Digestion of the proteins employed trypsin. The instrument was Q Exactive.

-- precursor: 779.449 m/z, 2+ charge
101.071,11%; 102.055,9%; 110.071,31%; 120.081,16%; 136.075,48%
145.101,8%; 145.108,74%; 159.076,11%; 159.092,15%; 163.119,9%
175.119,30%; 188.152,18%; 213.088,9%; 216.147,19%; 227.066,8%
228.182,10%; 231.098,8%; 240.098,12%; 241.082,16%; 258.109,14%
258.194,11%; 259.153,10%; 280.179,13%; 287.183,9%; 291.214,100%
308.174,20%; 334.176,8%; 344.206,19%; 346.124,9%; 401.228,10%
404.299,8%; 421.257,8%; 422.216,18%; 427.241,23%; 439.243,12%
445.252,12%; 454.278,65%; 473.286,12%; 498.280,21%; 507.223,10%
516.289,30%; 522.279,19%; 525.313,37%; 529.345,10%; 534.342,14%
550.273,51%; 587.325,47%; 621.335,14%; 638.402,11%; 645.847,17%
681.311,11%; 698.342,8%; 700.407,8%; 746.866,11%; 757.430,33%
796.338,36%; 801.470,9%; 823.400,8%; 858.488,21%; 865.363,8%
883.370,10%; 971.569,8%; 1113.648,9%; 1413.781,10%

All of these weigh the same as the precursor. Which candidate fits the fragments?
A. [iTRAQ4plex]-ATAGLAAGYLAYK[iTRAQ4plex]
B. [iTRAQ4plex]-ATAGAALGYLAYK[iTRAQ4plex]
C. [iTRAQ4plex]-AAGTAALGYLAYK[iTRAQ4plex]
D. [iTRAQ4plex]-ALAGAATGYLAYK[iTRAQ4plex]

[iTRAQ4plex]-AAGTAALGYLAYK[iTRAQ4plex], labeled C. Ion types: b and y; matched: 11 for A, 14 for B, 16 for C and 9 for D.

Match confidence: 99%
Fragment matches: 136.08 -> Y immonium, 145.11 -> whole tag, 159.08 -> int GT, 188.15 -> a1, 216.15 -> b1, 287.18 -> b2, 291.21 -> y1, 334.18 -> int LGY, 344.21 -> b3, 427.24 -> b4-H2O, 445.25 -> b4, 454.28 -> y2, 498.28 -> b5-H2O, 516.29 -> b5, 525.31 -> y3, 587.33 -> b6, 638.40 -> y4, 700.41 -> b7, 757.43 -> b8, 801.47 -> y5, 858.49 -> y6, 971.57 -> y7, 1113.65 -> y9